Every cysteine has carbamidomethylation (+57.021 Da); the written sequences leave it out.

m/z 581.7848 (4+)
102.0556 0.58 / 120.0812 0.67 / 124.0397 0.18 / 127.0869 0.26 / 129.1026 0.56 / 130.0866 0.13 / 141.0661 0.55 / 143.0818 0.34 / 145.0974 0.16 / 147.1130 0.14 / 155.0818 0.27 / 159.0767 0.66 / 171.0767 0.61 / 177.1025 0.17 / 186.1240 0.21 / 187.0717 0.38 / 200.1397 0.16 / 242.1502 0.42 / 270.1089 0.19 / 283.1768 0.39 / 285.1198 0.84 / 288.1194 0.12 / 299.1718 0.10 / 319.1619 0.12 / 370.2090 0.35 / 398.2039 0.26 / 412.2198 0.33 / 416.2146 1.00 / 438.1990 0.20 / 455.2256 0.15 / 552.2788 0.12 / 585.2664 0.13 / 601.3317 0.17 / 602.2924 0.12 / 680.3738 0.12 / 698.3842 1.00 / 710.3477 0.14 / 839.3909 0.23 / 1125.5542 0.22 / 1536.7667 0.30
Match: GEP(+15.99)GNIGFP(+15.99)GP(+15.99)KGPSGEPGKPGDK 35%
Ion assignments: 102.0556 is imm E; 120.0812 is imm F; 129.1026 is y1-H2O; 130.0866 is y1-NH3; 147.1130 is y1; 159.0767 is a2; 187.0717 is b2; 270.1089 is int. PGD; 283.1768 is int. KGP; 285.1198 is int. P(+15.99)GN; 299.1718 is int. GP(+15.99)K; 319.1619 is y3; 370.2090 is int. KGPS; 398.2039 is y4-H2O; 412.2198 is int. P(+15.99)GP(+15.99)K; 416.2146 is y4; 455.2256 is int. P(+15.99)GNIG; 552.2788 is int. PGKPGD; 601.3317 is y6; 602.2924 is int. P(+15.99)GNIGF; 680.3738 is y7-H2O; 698.3842 is y7; 1125.5542 is y12; 1536.7667 is y16

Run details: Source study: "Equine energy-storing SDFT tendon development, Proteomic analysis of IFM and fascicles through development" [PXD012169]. Sample organism: Equus caballus. Recorded for this sample: material: superficial digital flexor tendon fascicles; time: 0 days (not weight-bearing). Protein digestion was performed with trypsin. These spectra were measured on Q Exactive.